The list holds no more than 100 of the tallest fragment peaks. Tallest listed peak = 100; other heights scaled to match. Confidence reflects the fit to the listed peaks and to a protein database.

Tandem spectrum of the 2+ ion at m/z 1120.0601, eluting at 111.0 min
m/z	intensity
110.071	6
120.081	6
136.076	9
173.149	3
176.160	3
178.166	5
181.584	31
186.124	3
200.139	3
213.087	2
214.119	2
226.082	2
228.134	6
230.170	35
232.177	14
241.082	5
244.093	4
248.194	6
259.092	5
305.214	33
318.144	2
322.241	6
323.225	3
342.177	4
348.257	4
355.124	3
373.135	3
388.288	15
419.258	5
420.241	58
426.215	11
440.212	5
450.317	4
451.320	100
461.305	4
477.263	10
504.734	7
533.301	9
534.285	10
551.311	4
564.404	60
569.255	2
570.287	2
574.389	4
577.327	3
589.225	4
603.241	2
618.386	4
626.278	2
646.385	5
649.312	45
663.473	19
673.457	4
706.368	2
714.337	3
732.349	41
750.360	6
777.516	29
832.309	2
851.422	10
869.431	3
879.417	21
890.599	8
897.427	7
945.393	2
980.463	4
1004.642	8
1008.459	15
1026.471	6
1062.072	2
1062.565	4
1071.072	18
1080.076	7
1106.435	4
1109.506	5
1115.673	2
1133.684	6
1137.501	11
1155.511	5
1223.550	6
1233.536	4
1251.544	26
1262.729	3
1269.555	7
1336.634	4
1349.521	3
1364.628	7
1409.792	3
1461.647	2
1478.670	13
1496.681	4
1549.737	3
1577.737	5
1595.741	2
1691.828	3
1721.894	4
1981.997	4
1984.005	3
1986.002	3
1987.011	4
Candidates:
1. (tmtpro)-DGGDT(ph)FEENINVLK(tmtpro) [0.99]
Mods: a TMTpro tag on the N-terminus, phosphorylation on T5 and a TMTpro tag on K14; Molecular formula: C82[13C]14H154N19[15N]4O35P; Theoretical neutral mass: 2238.1066 Da; Error: -0.4 ppm; Cleavages seen: 13 of 13
Peaks accounted for: immonium F at 120.081 | internal-NV-CO at 186.124 | internal-NI-CO at 200.139 | internal-NV at 214.119 | internal-EN-H2O at 226.082 | internal-NI at 228.134 | internal-EE-H2O at 241.082 | internal-EN at 244.093 | internal-EE at 259.092 | intact tag at 305.214 | internal-NIN at 342.177 | internal-EEN-H2O at 355.124 | internal-EEN at 373.135 | b1 at 420.241 | y1 at 451.320 | b2 at 477.263 | b3 at 534.285 | y2 at 564.404 | b4 at 649.312 | y3 at 663.473 | b5-H3PO4 at 732.349 | y4 at 777.516 | b6-H3PO4 at 879.417 | y5 at 890.599 | y6 at 1004.642 | b7-H3PO4 at 1008.459 | parent-H3PO4^2 at 1071.072 | b7 at 1106.435 | y7-H2O at 1115.673 | y7 at 1133.684 | b8-H3PO4 at 1137.501 | b9-H3PO4 at 1251.544 | y8 at 1262.729 | b9 at 1349.521 | b10-H3PO4 at 1364.628 | y9 at 1409.792 | b11-H3PO4 at 1478.670 | b12-H3PO4 at 1577.737 | y13-H3PO4 at 1721.894

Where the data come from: The analysed material came from Plasmodium falciparum 3D7. The study examines how stimulation loop phosphorylation (T695) and cGMP binding regulate the Plasmodium falciparum cGMP-dependent protein kinase PKG during egress. Schizonts from a PKG-GFP control line and rapamycin-treated T695A and T695E mutant lines were synchronised with compound 2, released for 15 minutes, and profiled by TMTpro 18-plex phosphoproteomics. All conditions are mixed in each run. The sample: strain: 3D7; material: schizonts; treatment: compound 2 for 2 h then washout for 15 min; extract: phosphopeptides (SMOAC TiO2 and Fe-NTA), high pH reversed-phase fraction; tmt mix: PKG-GFP control, pkg T695A and pkg T695E lines (rapamycin treated), 3 biological x 2 technical replicates; fraction: 4. Protease used: trypsin. Recorded with HCD fragmentation (instrument: Orbitrap Eclipse).